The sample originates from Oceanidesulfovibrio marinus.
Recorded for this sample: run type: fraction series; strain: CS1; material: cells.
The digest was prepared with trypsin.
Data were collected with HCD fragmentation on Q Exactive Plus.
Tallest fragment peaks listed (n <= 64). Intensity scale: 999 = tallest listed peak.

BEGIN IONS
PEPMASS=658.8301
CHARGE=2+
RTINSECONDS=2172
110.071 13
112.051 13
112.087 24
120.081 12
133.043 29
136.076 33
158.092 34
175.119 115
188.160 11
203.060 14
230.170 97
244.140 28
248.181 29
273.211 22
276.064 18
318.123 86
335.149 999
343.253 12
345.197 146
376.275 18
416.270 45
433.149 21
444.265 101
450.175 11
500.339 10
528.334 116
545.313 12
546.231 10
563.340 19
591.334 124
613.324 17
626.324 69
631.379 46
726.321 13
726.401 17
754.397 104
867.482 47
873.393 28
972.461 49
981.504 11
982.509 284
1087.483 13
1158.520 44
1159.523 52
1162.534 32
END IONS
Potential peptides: {"[TMT6plex]-DVFYLDC[Carbamidomethyl]R": "99%"}
PTMs: a TMT 6/10/11-plex tag on the N-terminus and carbamidomethylation on C7
Molecular formula: C56[13C]4H90N13[15N]O17S
Matched intensity: 81%
Measured neutral mass: 1315.646 Da
Order taken from the database: none
Annotation:
y1: 175.119
y2: 335.149
y3: 450.175
y5: 726.321
y6: 873.393
y7: 972.461
b1: 345.197
b2: 444.265
b3: 591.334
b4: 754.397
b5: 867.482
b6: 982.509
y1-NH3: 158.092
y2-NH3: 318.123
y3-NH3: 433.149
y4-NH3: 546.231
a2: 416.270
a3: 563.340
a4: 726.401
int. DC[Carbamidomethyl]: 276.064
Imm-R-NH3: 112.087
Imm-F: 120.081
Imm-C(cam): 133.043
Imm-Y: 136.076
cleaved tag: 230.170